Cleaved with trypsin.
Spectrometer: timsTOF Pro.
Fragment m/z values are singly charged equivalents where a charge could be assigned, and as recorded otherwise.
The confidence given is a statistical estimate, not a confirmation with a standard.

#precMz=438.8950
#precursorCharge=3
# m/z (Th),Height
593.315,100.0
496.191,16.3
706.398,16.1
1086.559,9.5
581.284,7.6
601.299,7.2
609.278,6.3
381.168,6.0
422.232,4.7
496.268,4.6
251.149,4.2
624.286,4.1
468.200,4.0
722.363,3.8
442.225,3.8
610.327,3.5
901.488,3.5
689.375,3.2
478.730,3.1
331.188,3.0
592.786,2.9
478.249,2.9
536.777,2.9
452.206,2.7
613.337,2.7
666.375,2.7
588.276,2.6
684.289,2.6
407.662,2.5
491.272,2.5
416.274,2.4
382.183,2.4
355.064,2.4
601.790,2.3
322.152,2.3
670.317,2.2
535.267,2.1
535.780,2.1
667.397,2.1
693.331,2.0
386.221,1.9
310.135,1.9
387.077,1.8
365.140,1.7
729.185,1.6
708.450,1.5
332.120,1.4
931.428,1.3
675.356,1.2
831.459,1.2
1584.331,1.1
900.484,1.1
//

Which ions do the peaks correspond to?
internal HI 251.15
internal PSH 322.15
internal WGH 381.17
y7++ 422.23
y8-NH3++ 442.23
y4-H2O 478.25
internal N[Deamidated]WGH 496.19
y4 496.27
y9-NH3++ 535.27
a5 581.28
y10-NH3++ 592.79
y5 593.32
y10++ 601.30
b5 609.28
y6-NH3 689.38
y6 706.40
b6 722.36
y8 900.48
y9 1086.56

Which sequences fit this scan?
LN[Deamidated]WGHIPSHPR
Confidence in the match: 99%
Not ruled out: none in contention

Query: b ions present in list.
b5 and b6.

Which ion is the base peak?
m/z 593.315 is due to y5, that is, the last 5 residues (PSHPR), charge 1+.